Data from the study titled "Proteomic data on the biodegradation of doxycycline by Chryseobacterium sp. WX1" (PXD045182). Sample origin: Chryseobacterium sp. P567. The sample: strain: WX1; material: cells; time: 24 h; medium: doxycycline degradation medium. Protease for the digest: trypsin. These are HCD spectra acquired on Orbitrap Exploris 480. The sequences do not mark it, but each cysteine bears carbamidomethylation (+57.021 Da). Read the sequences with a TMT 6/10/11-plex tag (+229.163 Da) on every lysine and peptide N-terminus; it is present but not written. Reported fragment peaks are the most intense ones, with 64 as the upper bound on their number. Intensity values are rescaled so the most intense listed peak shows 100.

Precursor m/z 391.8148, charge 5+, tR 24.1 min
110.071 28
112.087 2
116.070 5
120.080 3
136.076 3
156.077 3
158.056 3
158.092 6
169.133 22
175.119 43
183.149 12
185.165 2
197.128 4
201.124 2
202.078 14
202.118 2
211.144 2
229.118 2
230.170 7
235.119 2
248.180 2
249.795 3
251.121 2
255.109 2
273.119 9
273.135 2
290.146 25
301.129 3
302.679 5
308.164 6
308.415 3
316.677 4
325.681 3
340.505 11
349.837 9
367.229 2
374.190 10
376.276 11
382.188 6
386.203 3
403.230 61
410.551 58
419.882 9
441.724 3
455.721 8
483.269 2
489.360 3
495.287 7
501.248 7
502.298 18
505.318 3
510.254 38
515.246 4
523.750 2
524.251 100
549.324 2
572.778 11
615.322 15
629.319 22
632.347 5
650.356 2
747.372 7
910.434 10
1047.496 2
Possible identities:
1. HGAHN[+0.9840]YHPLPVVLDR 99%
Mods: deamidation on N5
Chemical formula: C86[13C]4H136N25[15N]O23
Monoisotopic mass: 1954.0376 Da
Precursor error: -0.0 ppm
Share of listed intensity explained: 70%
Backbone bonds with an ion: 12 of 14
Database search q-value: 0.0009
Protein: ornithine aminotransferase (rocD, A0AAD0YWK2)
Position in protein: 20-34
Neutral mass: 1954.038 Da
Explained peaks:
175.119: y1 +R
290.146: y2 +D
403.230: y3 +L
202.118: y3 2+
502.298: y4 +V
367.229: b1 +H
495.287: b3 +GA
632.347: b4 +H
316.677: b4 2+
747.372: b5 +N[+0.9840]
374.190: b5 2+
249.795: b5 3+
910.434: b6 +Y
455.721: b6 2+
1047.496: b7 +H
524.251: b7 2+
349.837: b7 3+
572.778: b8 2+ +P
382.188: b8 3+
629.319: b9 2+ +L
419.882: b9 3+
158.092: y1-NH3
273.119: y2-NH3
386.203: y3-NH3
515.246: b7-H2O 2+
169.133: internal PV-CO
183.149: internal PL-CO
197.128: internal PV
201.124: internal LD-CO
211.144: internal PL
229.118: internal LD
235.119: internal HP
273.135: internal YH-CO
301.129: internal YH
110.071: immonium H
112.087: immonium R-NH3
136.076: immonium Y
230.170: cleaved tag